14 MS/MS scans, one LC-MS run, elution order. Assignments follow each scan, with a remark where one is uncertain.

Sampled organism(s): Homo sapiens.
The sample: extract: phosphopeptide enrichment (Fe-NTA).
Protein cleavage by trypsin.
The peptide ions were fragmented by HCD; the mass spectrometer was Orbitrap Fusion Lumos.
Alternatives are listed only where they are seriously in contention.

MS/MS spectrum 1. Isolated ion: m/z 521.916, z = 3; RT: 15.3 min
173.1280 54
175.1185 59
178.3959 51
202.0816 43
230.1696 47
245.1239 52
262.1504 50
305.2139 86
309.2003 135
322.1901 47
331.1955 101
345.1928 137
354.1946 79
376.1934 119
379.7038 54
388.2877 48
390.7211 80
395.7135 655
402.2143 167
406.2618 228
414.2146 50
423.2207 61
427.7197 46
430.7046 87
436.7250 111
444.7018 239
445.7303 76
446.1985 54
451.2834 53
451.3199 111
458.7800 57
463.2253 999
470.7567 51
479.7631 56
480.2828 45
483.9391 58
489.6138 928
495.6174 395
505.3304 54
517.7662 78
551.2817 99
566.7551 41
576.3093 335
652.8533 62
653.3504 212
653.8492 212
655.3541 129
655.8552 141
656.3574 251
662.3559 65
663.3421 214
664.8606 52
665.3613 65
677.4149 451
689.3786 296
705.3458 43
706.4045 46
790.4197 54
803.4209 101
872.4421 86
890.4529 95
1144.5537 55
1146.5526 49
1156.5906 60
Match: [+304.2071]-TVS[+79.9663]DNSLSNSR (99%)
Bonds covered: 8 of 10 | Organism: Homo sapiens
Peak annotations:
173.1280 54 ?
175.1185 59 y1
178.3959 51 ?
202.0816 43 ?
230.1696 47 ?
245.1239 52 y2-NH3
262.1504 50 y2
305.2139 86 cleaved tag
309.2003 135 ?
322.1901 47 ?
331.1955 101 ?
345.1928 137 ?
354.1946 79 ?
376.1934 119 y3
379.7038 54 ?
388.2877 48 ?
390.7211 80 ?
395.7135 655 ?
402.2143 167 ?
406.2618 228 b1
414.2146 50 ?
423.2207 61 ?
427.7197 46 ?
430.7046 87 ?
436.7250 111 ?
444.7018 239 ?
445.7303 76 ?
446.1985 54 y4-NH3
451.2834 53 ?
451.3199 111 ?
458.7800 57 ?
463.2253 999 y4
470.7567 51 ?
479.7631 56 ?
480.2828 45 ?
483.9391 58 ?
489.6138 928 ?
495.6174 395 ?
505.3304 54 b2
517.7662 78 ?
551.2817 99 ?
566.7551 41 ?
576.3093 335 y5
652.8533 62 ?
653.3504 212 ?
653.8492 212 ?
655.3541 129 ?
655.8552 141 ?
656.3574 251 ?
662.3559 65 ?
663.3421 214 y6
664.8606 52 ?
665.3613 65 ?
677.4149 451 ?
689.3786 296 b4-H3PO4
705.3458 43 ?
706.4045 46 ?
790.4197 54 ?
803.4209 101 b5-H3PO4
872.4421 86 ?
890.4529 95 b6-H3PO4
1144.5537 55 ?
1146.5526 49 ?
1156.5906 60 ?

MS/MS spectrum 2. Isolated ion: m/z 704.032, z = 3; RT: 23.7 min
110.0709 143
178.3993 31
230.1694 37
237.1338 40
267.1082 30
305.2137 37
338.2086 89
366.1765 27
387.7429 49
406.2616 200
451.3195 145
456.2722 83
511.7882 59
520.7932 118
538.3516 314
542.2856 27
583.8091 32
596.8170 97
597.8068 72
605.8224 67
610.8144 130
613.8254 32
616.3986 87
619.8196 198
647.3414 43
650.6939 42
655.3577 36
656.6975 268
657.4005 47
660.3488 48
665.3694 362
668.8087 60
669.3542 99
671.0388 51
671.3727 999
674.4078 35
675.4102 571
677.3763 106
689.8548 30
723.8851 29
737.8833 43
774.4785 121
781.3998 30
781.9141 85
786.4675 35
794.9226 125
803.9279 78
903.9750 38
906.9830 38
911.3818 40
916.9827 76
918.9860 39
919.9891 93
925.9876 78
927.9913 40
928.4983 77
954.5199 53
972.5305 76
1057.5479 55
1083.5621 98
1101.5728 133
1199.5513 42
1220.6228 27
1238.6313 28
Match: [+304.2071]-TPLTS[+79.9663]ADEHVHSK[+304.2071] (60%); or [+304.2071]-TPLT[+79.9663]SADEHVHSK[+304.2071] (35%)
Localization is not certain.
Organism: Homo sapiens
Peak annotations for the first candidate:
110.0709 143 Imm-H
178.3993 31 ?
230.1694 37 ?
237.1338 40 internal HV
267.1082 30 internal EH
305.2137 37 cleaved tag
338.2086 89 y3++
366.1765 27 internal EHV
387.7429 49 y4++
406.2616 200 b1
451.3195 145 y1
456.2722 83 y5++
511.7882 59 y6-H2O++
520.7932 118 y6++
538.3516 314 y2
542.2856 27 ?
583.8091 32 ?
596.8170 97 ?
597.8068 72 ?
605.8224 67 ?
610.8144 130 ?
613.8254 32 y8++
616.3986 87 b3
619.8196 198 b9-H3PO4++
647.3414 43 ?
650.6939 42 ?
655.3577 36 ?
656.6975 268 ?
657.4005 47 y3-H2O
660.3488 48 ?
665.3694 362 ?
668.8087 60 b9++
669.3542 99 b10-H3PO4++
671.0388 51 ?
671.3727 999 precursor-H3PO4+++
674.4078 35 ?
675.4102 571 y3
677.3763 106 ?
689.8548 30 ?
723.8851 29 ?
737.8833 43 b11-H3PO4++
774.4785 121 y4
781.3998 30 b12-H3PO4++
781.9141 85 ?
786.4675 35 b5-H3PO4
794.9226 125 ?
803.9279 78 y12-H3PO4++
903.9750 38 ?
906.9830 38 ?
911.3818 40 ?
916.9827 76 ?
918.9860 39 ?
919.9891 93 ?
925.9876 78 ?
927.9913 40 ?
928.4983 77 ?
954.5199 53 ?
972.5305 76 b7-H3PO4
1057.5479 55 ?
1083.5621 98 ?
1101.5728 133 b8-H3PO4
1199.5513 42 b8
1220.6228 27 ?
1238.6313 28 b9-H3PO4

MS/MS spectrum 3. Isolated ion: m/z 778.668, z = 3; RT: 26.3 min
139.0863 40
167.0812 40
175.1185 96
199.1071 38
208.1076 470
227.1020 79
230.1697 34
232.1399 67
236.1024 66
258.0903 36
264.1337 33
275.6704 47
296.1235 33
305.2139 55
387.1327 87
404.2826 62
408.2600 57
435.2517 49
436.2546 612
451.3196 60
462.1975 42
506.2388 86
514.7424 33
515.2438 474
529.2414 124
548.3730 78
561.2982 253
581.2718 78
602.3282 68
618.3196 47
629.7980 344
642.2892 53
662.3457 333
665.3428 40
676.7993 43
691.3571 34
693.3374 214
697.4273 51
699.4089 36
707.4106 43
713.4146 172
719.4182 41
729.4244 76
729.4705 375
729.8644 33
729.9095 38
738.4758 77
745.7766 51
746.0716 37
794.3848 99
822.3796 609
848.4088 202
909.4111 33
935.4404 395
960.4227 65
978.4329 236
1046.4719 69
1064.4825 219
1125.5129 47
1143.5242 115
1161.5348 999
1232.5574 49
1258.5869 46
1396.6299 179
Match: [+304.2071]-MPC[+57.0215]ESS[+79.9663]PPESADTPTSTR (98%)
Bonds covered: 12 of 17 | Organism: Homo sapiens
Peak annotations:
139.0863 40 ?
167.0812 40 ?
175.1185 96 y1
199.1071 38 internal TP
208.1076 470 ?
227.1020 79 internal PE
230.1697 34 ?
232.1399 67 ?
236.1024 66 ?
258.0903 36 internal PC[+57.0215]
264.1337 33 ?
275.6704 47 ?
296.1235 33 ?
305.2139 55 cleaved tag
387.1327 87 internal PC[+57.0215]E
404.2826 62 ?
408.2600 57 a1
435.2517 49 ?
436.2546 612 b1
451.3196 60 ?
462.1975 42 ?
506.2388 86 ?
514.7424 33 ?
515.2438 474 ?
529.2414 124 ?
548.3730 78 ?
561.2982 253 y5
581.2718 78 y11++
602.3282 68 ?
618.3196 47 ?
629.7980 344 y12++
642.2892 53 ?
662.3457 333 y6
665.3428 40 a3
676.7993 43 ?
691.3571 34 ?
693.3374 214 b3
697.4273 51 ?
699.4089 36 ?
707.4106 43 ?
713.4146 172 ?
719.4182 41 ?
729.4244 76 ?
729.4705 375 ?
729.8644 33 ?
729.9095 38 ?
738.4758 77 ?
745.7766 51 ?
746.0716 37 ?
794.3848 99 a4
822.3796 609 b4
848.4088 202 y8
909.4111 33 b5
935.4404 395 y9
960.4227 65 ?
978.4329 236 b6-H3PO4
1046.4719 69 y10-H2O
1064.4825 219 y10
1125.5129 47 ?
1143.5242 115 y11-H2O
1161.5348 999 y11
1232.5574 49 ?
1258.5869 46 y12
1396.6299 179 ?

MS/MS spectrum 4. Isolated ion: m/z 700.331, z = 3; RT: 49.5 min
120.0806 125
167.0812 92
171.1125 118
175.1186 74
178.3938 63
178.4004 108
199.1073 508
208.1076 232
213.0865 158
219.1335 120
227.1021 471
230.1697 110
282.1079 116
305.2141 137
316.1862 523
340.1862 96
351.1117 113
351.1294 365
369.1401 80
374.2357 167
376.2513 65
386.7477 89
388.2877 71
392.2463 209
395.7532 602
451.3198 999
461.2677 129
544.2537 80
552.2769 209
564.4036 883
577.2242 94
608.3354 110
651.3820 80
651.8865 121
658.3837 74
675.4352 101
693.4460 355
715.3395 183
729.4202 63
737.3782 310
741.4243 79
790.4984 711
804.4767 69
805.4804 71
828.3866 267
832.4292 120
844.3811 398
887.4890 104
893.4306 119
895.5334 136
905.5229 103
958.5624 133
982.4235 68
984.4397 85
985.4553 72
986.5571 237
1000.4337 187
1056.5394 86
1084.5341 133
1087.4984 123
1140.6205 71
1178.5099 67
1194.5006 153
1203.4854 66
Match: unidentified

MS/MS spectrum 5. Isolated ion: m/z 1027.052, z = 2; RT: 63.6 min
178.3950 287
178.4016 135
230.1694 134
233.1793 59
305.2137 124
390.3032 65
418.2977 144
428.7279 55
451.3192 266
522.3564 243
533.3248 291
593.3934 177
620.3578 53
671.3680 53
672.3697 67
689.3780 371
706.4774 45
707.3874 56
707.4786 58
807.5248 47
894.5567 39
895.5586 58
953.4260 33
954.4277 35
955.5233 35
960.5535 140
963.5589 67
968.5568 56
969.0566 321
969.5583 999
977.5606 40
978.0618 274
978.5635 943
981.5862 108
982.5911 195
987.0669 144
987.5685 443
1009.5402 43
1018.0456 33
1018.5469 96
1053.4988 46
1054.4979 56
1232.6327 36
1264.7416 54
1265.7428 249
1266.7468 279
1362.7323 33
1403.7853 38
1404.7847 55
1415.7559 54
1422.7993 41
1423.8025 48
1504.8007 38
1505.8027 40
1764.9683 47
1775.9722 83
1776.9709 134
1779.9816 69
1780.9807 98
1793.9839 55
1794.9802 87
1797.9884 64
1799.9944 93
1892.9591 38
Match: [+304.2071]-DIRAQYES[+79.9663]IAAK[+304.2071] (75%); or anything else (25%)
Peak annotations:
178.3950 287 ?
178.4016 135 ?
230.1694 134 ?
233.1793 59 ?
305.2137 124 cleaved tag
390.3032 65 ?
418.2977 144 ?
428.7279 55 ?
451.3192 266 y1
522.3564 243 y2
533.3248 291 b2
593.3934 177 y3
620.3578 53 ?
671.3680 53 ?
672.3697 67 ?
689.3780 371 ?
706.4774 45 y4
707.3874 56 ?
707.4786 58 ?
807.5248 47 ?
894.5567 39 ?
895.5586 58 ?
953.4260 33 ?
954.4277 35 ?
955.5233 35 ?
960.5535 140 ?
963.5589 67 ?
968.5568 56 ?
969.0566 321 ?
969.5583 999 ?
977.5606 40 ?
978.0618 274 precursor-H3PO4++
978.5635 943 ?
981.5862 108 ?
982.5911 195 ?
987.0669 144 ?
987.5685 443 ?
1009.5402 43 ?
1018.0456 33 precursor-H2O++
1018.5469 96 precursor-NH3++
1053.4988 46 ?
1054.4979 56 ?
1232.6327 36 ?
1264.7416 54 ?
1265.7428 249 ?
1266.7468 279 ?
1362.7323 33 b9-H3PO4
1403.7853 38 ?
1404.7847 55 ?
1415.7559 54 ?
1422.7993 41 y10-H3PO4
1423.8025 48 y10-H3PO4 iso1
1504.8007 38 b11-H3PO4
1505.8027 40 b11-H3PO4 iso1
1764.9683 47 ?
1775.9722 83 ?
1776.9709 134 ?
1779.9816 69 ?
1780.9807 98 ?
1793.9839 55 ?
1794.9802 87 ?
1797.9884 64 ?
1799.9944 93 ?
1892.9591 38 ?

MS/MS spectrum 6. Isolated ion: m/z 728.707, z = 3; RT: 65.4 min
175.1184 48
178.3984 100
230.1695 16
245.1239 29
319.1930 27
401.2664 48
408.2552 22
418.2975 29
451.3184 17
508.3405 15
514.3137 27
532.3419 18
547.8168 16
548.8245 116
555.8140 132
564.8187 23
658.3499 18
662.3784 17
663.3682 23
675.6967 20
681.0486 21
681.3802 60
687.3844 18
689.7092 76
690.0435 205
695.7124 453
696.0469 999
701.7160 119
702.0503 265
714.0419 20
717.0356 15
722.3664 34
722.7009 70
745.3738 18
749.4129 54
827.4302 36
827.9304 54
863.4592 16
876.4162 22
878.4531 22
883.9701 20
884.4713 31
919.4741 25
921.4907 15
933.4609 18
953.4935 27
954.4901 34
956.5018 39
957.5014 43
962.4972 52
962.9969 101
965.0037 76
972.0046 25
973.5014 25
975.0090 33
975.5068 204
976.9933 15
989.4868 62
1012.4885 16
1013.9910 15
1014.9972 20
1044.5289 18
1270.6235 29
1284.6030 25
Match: no peptide assigned

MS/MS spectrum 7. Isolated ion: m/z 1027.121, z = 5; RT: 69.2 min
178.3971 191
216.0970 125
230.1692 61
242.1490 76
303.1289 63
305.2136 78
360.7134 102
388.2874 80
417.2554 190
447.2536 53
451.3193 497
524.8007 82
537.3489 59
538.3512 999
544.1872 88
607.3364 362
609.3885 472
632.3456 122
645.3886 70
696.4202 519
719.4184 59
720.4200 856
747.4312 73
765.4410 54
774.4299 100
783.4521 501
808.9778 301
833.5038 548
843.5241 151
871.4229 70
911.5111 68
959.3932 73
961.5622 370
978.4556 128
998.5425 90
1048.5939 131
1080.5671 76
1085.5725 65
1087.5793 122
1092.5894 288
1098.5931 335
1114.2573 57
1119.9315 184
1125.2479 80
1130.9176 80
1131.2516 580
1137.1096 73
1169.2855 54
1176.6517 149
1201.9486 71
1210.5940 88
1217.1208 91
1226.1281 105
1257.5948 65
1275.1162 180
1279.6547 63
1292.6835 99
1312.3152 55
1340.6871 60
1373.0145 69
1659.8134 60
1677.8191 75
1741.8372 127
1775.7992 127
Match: unidentified

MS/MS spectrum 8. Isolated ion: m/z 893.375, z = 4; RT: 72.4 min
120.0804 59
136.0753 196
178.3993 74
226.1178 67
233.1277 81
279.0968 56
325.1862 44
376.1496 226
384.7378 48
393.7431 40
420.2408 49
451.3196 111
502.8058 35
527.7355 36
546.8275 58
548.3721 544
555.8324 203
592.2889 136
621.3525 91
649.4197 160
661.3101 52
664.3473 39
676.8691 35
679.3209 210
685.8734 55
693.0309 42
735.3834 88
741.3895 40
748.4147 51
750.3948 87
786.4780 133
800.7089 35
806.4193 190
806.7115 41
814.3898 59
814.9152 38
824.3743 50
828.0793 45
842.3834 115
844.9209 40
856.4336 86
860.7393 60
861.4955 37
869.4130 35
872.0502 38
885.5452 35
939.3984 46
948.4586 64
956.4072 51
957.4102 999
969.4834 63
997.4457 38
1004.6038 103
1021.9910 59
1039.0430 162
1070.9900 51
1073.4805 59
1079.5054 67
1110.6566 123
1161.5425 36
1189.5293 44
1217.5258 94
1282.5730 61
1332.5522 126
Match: [+304.2071]-DGDSYDPYDFS[+79.9663]DT[+79.9663]EEEMPQVHTPK[+304.2071] (99%)
Bonds covered: 17 of 23 | Organism: Homo sapiens
Peak annotations:
120.0804 59 Imm-F
136.0753 196 Imm-Y
178.3993 74 ?
226.1178 67 internal PQ
233.1277 81 ?
279.0968 56 internal YD
325.1862 44 internal PQV
376.1496 226 internal YDP
384.7378 48 y4-H2O++
393.7431 40 y4++
420.2408 49 b1
451.3196 111 y1
502.8058 35 ?
527.7355 36 ?
546.8275 58 y7-H2O++
548.3721 544 y2
555.8324 203 y7++
592.2889 136 b3
621.3525 91 y8++
649.4197 160 y3
661.3101 52 b4-H2O
664.3473 39 ?
676.8691 35 y9-H2O++
679.3209 210 b4
685.8734 55 y9++
693.0309 42 ?
735.3834 88 ?
741.3895 40 y10-H2O++
748.4147 51 ?
750.3948 87 y10++
786.4780 133 y4
800.7089 35 ?
806.4193 190 ?
806.7115 41 ?
814.3898 59 a5
814.9152 38 y11++
824.3743 50 b5-H2O
828.0793 45 ?
842.3834 115 b5
844.9209 40 ?
856.4336 86 y12-H3PO4++
860.7393 60 ?
861.4955 37 ?
869.4130 35 ?
872.0502 38 ?
885.5452 35 y5
939.3984 46 b6-H2O
948.4586 64 ?
956.4072 51 ?
957.4102 999 b6
969.4834 63 ?
997.4457 38 y14-H3PO4++
1004.6038 103 ?
1021.9910 59 ?
1039.0430 162 ?
1070.9900 51 y15-H3PO4++
1073.4805 59 ?
1079.5054 67 ?
1110.6566 123 y7
1161.5425 36 ?
1189.5293 44 a8
1217.5258 94 b8
1282.5730 61 ?
1332.5522 126 b9

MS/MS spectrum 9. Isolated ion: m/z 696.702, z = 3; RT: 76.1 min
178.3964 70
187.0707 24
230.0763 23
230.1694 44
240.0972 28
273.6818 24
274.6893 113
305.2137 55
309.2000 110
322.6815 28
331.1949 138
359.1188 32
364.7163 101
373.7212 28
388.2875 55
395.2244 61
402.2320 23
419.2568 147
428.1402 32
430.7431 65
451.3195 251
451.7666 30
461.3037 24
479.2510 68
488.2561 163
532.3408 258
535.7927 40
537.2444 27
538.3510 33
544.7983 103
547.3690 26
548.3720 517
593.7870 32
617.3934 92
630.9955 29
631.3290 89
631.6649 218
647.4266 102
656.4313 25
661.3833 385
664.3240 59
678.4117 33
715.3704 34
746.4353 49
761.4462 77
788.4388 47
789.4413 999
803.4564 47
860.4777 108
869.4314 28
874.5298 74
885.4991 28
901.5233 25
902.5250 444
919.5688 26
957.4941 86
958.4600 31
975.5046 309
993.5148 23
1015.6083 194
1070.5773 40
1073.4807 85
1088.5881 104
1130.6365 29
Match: unknown

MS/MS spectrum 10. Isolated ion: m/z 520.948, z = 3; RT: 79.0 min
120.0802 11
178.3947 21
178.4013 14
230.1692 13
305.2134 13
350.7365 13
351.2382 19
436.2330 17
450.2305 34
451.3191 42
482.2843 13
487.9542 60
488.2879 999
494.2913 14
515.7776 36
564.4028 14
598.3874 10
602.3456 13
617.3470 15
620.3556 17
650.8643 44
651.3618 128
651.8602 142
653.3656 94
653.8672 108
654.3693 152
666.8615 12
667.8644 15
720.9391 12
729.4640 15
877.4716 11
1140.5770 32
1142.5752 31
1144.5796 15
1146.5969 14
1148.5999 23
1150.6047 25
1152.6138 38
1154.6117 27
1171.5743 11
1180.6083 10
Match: no reliable match

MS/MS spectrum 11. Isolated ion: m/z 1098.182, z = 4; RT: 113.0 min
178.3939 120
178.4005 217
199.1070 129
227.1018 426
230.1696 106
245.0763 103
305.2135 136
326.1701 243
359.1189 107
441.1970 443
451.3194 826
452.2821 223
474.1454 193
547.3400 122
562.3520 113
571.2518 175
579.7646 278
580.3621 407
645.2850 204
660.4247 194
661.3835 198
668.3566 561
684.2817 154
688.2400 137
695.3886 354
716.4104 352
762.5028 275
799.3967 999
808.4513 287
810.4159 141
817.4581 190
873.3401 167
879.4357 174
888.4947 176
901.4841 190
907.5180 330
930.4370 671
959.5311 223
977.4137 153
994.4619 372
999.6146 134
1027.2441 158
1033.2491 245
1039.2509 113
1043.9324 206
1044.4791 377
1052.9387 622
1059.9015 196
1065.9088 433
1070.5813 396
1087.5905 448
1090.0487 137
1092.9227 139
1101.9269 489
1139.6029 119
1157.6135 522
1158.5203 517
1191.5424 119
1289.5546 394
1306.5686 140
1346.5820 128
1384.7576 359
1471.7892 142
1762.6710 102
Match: [+304.2071]-FSEMMNNMGGDEDVDLPEVDGADDDS[+79.9663]QDS[+79.9663]DDEK[+304.2071] (99%)
Bonds covered: 13 of 32 | Organism: Homo sapiens
Peak annotations:
178.3939 120 ?
178.4005 217 ?
199.1070 129 ?
227.1018 426 ?
230.1696 106 ?
245.0763 103 ?
305.2135 136 cleaved tag
326.1701 243 internal DLP
359.1189 107 internal GGDE
441.1970 443 internal PEVD
451.3194 826 y1
452.2821 223 b1
474.1454 193 ?
547.3400 122 ?
562.3520 113 y2-H2O
571.2518 175 ?
579.7646 278 ?
580.3621 407 y2
645.2850 204 ?
660.4247 194 ?
661.3835 198 ?
668.3566 561 b3
684.2817 154 ?
688.2400 137 ?
695.3886 354 y3
716.4104 352 ?
762.5028 275 ?
799.3967 999 b4
808.4513 287 ?
810.4159 141 y4
817.4581 190 ?
873.3401 167 ?
879.4357 174 y5-H3PO4
888.4947 176 ?
901.4841 190 ?
907.5180 330 ?
930.4370 671 b5
959.5311 223 ?
977.4137 153 y5
994.4619 372 y6-H3PO4
999.6146 134 ?
1027.2441 158 ?
1033.2491 245 ?
1039.2509 113 ?
1043.9324 206 ?
1044.4791 377 b6
1052.9387 622 ?
1059.9015 196 ?
1065.9088 433 ?
1070.5813 396 ?
1087.5905 448 ?
1090.0487 137 ?
1092.9227 139 ?
1101.9269 489 y17-H3PO4++
1139.6029 119 ?
1157.6135 522 ?
1158.5203 517 b7
1191.5424 119 ?
1289.5546 394 b8
1306.5686 140 ?
1346.5820 128 b9
1384.7576 359 ?
1471.7892 142 ?
1762.6710 102 ?

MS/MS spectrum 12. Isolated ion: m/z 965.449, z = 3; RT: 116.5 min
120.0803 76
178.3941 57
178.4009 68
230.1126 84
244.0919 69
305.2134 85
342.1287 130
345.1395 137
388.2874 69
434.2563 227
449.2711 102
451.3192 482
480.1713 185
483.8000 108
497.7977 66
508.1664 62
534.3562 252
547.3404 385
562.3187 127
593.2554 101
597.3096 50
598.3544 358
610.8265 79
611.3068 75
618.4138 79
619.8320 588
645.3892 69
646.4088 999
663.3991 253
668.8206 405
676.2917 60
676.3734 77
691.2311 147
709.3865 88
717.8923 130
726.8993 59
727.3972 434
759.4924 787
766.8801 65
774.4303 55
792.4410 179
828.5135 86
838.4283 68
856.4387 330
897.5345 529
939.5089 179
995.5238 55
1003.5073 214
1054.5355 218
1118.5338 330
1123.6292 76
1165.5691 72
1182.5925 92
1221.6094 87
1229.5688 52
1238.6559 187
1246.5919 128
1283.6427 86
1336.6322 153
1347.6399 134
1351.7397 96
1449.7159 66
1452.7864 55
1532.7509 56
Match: [+304.2071]-ELVLS[+79.9663]S[+79.9663]PEDLTQDFEEM[+15.9949]K[+304.2071] (99%)
Bonds covered: 12 of 17 | Organism: Homo sapiens
Peak annotations:
120.0803 76 Imm-F
178.3941 57 ?
178.4009 68 ?
230.1126 84 internal TQ
244.0919 69 internal QD
305.2134 85 cleaved tag
342.1287 130 internal PED
345.1395 137 internal TQD
388.2874 69 ?
434.2563 227 b1
449.2711 102 ?
451.3192 482 y1
480.1713 185 ?
483.8000 108 ?
497.7977 66 ?
508.1664 62 ?
534.3562 252 y2-CH4SO
547.3404 385 b2
562.3187 127 ?
593.2554 101 ?
597.3096 50 ?
598.3544 358 y2
610.8265 79 ?
611.3068 75 ?
618.4138 79 a3
619.8320 588 ?
645.3892 69 ?
646.4088 999 b3
663.3991 253 y3-CH4SO
668.8206 405 ?
676.2917 60 ?
676.3734 77 ?
691.2311 147 ?
709.3865 88 y3-H2O
717.8923 130 ?
726.8993 59 ?
727.3972 434 y3
759.4924 787 b4
766.8801 65 ?
774.4303 55 ?
792.4410 179 y4-CH4SO
828.5135 86 b5-H3PO4
838.4283 68 y4-H2O
856.4387 330 y4
897.5345 529 ?
939.5089 179 y5-CH4SO
995.5238 55 ?
1003.5073 214 y5
1054.5355 218 y6-CH4SO
1118.5338 330 y6
1123.6292 76 ?
1165.5691 72 ?
1182.5925 92 y7-CH4SO
1221.6094 87 b8-H3PO4
1229.5688 52 y7-NH3
1238.6559 187 ?
1246.5919 128 y7
1283.6427 86 y8-CH4SO
1336.6322 153 b9-H3PO4
1347.6399 134 y8
1351.7397 96 ?
1449.7159 66 b10-H3PO4
1452.7864 55 ?
1532.7509 56 ?

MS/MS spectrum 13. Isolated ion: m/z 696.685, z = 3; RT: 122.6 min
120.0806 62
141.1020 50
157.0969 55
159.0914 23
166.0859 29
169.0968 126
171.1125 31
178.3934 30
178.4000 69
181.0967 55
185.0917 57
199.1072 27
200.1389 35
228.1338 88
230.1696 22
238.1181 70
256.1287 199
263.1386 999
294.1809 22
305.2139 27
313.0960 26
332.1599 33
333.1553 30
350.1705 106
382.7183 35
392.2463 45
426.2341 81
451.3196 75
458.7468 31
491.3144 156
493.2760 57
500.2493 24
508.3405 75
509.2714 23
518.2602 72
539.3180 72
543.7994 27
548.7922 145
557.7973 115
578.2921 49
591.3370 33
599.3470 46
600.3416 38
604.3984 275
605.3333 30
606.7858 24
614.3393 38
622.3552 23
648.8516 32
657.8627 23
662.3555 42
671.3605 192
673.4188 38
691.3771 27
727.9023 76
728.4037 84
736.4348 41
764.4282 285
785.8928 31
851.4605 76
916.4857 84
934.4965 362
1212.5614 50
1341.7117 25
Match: unidentified

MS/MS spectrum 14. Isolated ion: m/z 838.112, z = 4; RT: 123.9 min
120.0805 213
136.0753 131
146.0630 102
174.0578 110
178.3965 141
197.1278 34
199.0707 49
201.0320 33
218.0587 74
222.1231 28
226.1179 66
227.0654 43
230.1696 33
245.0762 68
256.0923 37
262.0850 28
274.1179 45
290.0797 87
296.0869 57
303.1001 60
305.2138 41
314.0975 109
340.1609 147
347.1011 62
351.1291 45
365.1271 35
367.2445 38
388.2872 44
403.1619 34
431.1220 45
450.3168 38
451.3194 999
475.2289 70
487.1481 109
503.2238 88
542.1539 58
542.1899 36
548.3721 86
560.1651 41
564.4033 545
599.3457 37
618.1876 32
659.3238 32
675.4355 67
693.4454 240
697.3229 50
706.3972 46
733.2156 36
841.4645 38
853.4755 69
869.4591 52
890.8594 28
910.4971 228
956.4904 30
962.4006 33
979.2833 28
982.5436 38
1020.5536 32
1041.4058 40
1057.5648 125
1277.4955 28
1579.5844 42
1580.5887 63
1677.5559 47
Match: [+42.0106]-MEDSMDMDM[+15.9949]S[+79.9663]PLRPQNYLFGC[+57.0215]ELK[+304.2071] (75%); or [+42.0106]-MEDSMDM[+15.9949]DMS[+79.9663]PLRPQNYLFGC[+57.0215]ELK[+304.2071] (15%)
Localization is not certain.
Organism: Homo sapiens
Peak annotations for the first candidate:
120.0805 213 Imm-F
136.0753 131 Imm-Y
146.0630 102 a1
174.0578 110 b1
178.3965 141 ?
197.1278 34 ?
199.0707 49 ?
201.0320 33 ?
218.0587 74 internal GC[+57.0215]
222.1231 28 ?
226.1179 66 internal PQ
227.0654 43 internal ED-H2O
230.1696 33 ?
245.0762 68 internal ED
256.0923 37 ?
262.0850 28 internal C[+57.0215]E-CO
274.1179 45 ?
290.0797 87 internal C[+57.0215]E
296.0869 57 ?
303.1001 60 b2
305.2138 41 cleaved tag
314.0975 109 ?
340.1609 147 internal PQN
347.1011 62 internal GC[+57.0215]E
351.1291 45 ?
365.1271 35 internal FGC[+57.0215]
367.2445 38 internal PLR
388.2872 44 ?
403.1619 34 internal C[+57.0215]EL
431.1220 45 ?
450.3168 38 ?
451.3194 999 y1
475.2289 70 ?
487.1481 109 b4-H2O
503.2238 88 internal PQNY
542.1539 58 ?
542.1899 36 ?
548.3721 86 ?
560.1651 41 ?
564.4033 545 y2
599.3457 37 ?
618.1876 32 b5-H2O
659.3238 32 ?
675.4355 67 y3-H2O
693.4454 240 y3
697.3229 50 ?
706.3972 46 internal PLRPQN
733.2156 36 b6-H2O
841.4645 38 ?
853.4755 69 y4
869.4591 52 ?
890.8594 28 ?
910.4971 228 y5
956.4904 30 ?
962.4006 33 ?
979.2833 28 b8-H2O
982.5436 38 ?
1020.5536 32 ?
1041.4058 40 b17-H3PO4++
1057.5648 125 y6
1277.4955 28 ?
1579.5844 42 b13-H3PO4
1580.5887 63 b13-H3PO4 iso1
1677.5559 47 b13